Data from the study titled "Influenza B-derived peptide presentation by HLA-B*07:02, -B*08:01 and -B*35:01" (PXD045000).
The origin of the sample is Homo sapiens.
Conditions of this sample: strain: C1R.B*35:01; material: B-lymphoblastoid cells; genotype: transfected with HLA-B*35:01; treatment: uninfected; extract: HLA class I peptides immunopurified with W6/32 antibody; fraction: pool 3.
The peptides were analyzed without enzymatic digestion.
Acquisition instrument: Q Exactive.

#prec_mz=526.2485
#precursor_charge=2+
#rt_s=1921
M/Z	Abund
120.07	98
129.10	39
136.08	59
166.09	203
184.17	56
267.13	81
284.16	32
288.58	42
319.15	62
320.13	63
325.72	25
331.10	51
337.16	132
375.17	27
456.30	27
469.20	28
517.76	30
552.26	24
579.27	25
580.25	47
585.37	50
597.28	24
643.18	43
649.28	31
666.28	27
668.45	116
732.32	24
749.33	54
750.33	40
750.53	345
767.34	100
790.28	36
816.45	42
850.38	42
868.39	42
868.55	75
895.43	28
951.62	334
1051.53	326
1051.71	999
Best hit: QAHPYSTTF
Confidence in the match: 99%
Modified residues: none | Formula: C48H66N12O15 | Theoretical neutral mass: 1050.4771 Da | Intensity explained: 21% | Bonds covered: 4 of 8 | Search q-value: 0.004 | Organism: Homo sapiens | Residues the ladder does not order: Q1-H3, P4-Y5, S6-T7
Peak assignments: 136.08 = imm(Y), 166.09 = y1, 267.13 = y2, 319.15 = b3-H2O, 320.13 = b3-NH3, 337.16 = b3, 579.27 = b5-H2O, 580.25 = b5-NH3, 597.28 = b5, 767.34 = b7-H2O, 868.39 = b8-H2O